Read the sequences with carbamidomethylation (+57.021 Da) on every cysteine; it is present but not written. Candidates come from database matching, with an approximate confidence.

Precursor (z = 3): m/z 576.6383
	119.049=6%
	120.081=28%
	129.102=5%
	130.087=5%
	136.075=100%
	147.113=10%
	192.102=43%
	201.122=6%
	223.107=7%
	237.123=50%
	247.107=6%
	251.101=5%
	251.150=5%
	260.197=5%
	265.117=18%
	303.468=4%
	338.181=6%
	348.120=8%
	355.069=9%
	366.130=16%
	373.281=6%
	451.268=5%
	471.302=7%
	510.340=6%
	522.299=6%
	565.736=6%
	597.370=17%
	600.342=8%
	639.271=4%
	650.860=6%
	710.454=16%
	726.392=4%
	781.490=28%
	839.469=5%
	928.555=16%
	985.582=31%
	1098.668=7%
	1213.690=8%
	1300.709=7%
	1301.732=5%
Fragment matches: 147.113 (y1 +K) | 260.197 (y2 +L) | 373.281 (y3 +L) | 510.340 (y4 +H) | 597.370 (y5 +S) | 710.454 (y6 +L) | 781.490 (y7 +A) | 928.555 (y8 +F) | 985.582 (y9 +G) | 1098.668 (y10 +L) | 1213.690 (y11 +D) | 1300.709 (y12 +S) | 650.860 (y12++) | 265.117 (b2 +YT) | 129.102 (y1-H2O) | 130.087 (y1-NH3) | 247.107 (b2-H2O) | 237.123 (a2) | 201.122 (internal LS) | 223.107 (internal YS-CO) | 251.101 (internal YS) | 251.150 (internal HL) | 338.181 (internal LSH) | 348.120 (internal YSD-H2O) | 366.130 (internal YSD) | 451.268 (internal LSHL) | 120.081 (Imm-F) | 136.075 (Imm-Y)
Peptide candidates: {"YTYSDLGFALSHLLK": "99%"}
PTMs: none; Precursor mass error: +0.0 ppm; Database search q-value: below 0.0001; Taxon: Bacillus atrophaeus; Measured neutral mass: 1726.893 Da; Order not shown by the fragments: Y1-T2

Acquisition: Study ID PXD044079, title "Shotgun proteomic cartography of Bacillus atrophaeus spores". Sample source (organism): Bacillus atrophaeus ATCC 9372. Sample conditions: strain: ATCC 9372; material: spores; extract: SDS-PAGE single band, trypsin digest. The proteins were cleaved with trypsin. Acquired on Q Exactive HF.